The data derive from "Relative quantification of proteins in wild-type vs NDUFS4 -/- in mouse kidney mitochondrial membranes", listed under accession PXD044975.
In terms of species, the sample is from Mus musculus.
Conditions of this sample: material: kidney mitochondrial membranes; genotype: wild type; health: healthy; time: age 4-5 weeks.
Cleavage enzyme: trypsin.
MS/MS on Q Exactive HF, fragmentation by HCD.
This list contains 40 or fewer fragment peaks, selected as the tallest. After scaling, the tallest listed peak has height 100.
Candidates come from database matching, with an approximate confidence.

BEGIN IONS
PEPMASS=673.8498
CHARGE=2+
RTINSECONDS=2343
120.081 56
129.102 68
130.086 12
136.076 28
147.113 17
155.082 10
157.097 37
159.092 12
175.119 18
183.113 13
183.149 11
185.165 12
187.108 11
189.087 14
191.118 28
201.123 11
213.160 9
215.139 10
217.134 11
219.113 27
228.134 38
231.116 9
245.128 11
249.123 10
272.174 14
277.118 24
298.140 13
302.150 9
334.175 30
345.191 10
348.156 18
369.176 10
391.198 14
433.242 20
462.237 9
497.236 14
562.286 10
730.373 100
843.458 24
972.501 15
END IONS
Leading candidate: GVAFELPAEAQSK
Posterior probability: 0.99
Not ruled out: none
Chemical formula: C60H95N15O20 | Precursor mass error: -2.0 ppm | Matched intensity: 66% | Backbone bonds with an ion: 8 of 12 | Protein: Pyruvate dehydrogenase E1 component subunit beta, mitochondrial (Pdhb, Q9D051) | Location: 207-219 | Neutral mass: 1345.685 Da | Cleavage: one end was not made by the enzyme
Explained peaks: 730.37 [y(7)]; 129.10 [a(2)]; 120.08 [Imm-F]; 228.13 [b(3)]; 157.10 [b(2)]; 191.12 [internal-AF-CO]; 219.11 [internal-AF]; 277.12 [internal-FE]; 843.46 [y(8)]; 433.24 [y(4)]; 348.16 [internal-AFE]; 147.11 [y(1)]; 972.50 [y(9)]; 497.24 [internal-PAEAQ]; 298.14 [internal-PAE]; 130.09 [y(1)-NH3]; 249.12 [internal-FE-CO]; 369.18 [internal-PAEA]; 562.29 [y(5)]